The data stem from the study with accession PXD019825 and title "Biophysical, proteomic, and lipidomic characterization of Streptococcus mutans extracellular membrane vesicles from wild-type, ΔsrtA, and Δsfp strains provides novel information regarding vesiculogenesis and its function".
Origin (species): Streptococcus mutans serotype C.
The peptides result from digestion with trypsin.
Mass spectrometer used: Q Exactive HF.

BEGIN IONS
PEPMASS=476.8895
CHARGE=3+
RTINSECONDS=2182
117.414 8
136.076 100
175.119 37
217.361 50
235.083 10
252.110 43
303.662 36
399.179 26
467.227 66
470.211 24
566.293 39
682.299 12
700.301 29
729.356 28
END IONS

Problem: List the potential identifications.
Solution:
1. NHFATEYVYER, 0.99

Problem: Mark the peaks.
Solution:
y1: 175.119
y3: 467.227
y4: 566.293
y5: 729.356
b2: 252.110
b3: 399.179
b4: 470.211
b6: 700.301
b2-17: 235.083
b6-18: 682.299
imm. Y: 136.076

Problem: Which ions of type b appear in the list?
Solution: b2, b3, b4 and b6.

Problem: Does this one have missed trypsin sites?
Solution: None were missed.

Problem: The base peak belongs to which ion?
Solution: You are looking at imm. Y at m/z 136.076, which corresponds to the immonium ion of tyrosine.

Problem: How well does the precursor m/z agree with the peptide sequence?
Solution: Theoretical m/z = 476.8896, thus error = -0.2 ppm.